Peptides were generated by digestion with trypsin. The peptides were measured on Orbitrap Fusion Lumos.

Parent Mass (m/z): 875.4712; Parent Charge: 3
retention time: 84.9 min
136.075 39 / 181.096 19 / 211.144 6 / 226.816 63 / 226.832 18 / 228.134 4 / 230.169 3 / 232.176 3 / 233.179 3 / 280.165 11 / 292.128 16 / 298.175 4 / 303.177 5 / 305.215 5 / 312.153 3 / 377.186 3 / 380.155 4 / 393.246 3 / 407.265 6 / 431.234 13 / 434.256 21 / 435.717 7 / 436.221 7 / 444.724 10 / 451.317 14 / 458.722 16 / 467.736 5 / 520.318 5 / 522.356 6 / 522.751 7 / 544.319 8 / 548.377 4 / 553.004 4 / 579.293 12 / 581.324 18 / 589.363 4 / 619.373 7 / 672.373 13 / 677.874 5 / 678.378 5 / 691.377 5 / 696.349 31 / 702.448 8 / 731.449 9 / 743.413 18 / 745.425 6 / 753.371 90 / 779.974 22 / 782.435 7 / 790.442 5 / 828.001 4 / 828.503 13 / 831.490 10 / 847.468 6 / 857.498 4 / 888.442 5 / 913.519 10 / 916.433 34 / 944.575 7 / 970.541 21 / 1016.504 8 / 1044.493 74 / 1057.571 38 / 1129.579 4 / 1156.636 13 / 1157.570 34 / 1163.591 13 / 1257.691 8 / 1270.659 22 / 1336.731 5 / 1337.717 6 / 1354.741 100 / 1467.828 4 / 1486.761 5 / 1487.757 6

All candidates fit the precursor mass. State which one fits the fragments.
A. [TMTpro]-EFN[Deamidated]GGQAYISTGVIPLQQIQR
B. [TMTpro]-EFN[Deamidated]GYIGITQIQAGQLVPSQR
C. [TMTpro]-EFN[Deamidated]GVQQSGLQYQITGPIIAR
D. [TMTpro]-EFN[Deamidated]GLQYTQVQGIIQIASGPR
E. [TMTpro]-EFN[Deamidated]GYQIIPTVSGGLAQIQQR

Which one? E, [TMTpro]-EFN[Deamidated]GYQIIPTVSGGLAQIQQR. Ion types: b and y; matched: 7 for A, 6 for B, 4 for C, 6 for D and 21 for E.

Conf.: high, 99%
Peak annotations:
imm(Y) 136.075
int(IP) 211.144
int(GGL) 228.134
int(PTV-18) 280.165
int(YQ) 292.128
int(PTV) 298.175
y2 303.177
tag ion 305.215
y3 431.234
b1 434.256
y4 544.319
b2 581.324
y5 672.373
y13^2 677.874
y13^2 iso1 678.378
b3 696.349
y6 743.413
b4 753.371
a5 888.442
y8 913.519
b5 916.433
y9 970.541
a6 1016.504
b6 1044.493
y10 1057.571
a7 1129.579
y11 1156.636
b7 1157.570
y12 1257.691
b8 1270.659
y13-18 1336.731
y13-17 1337.717
y13 1354.741
y14 1467.828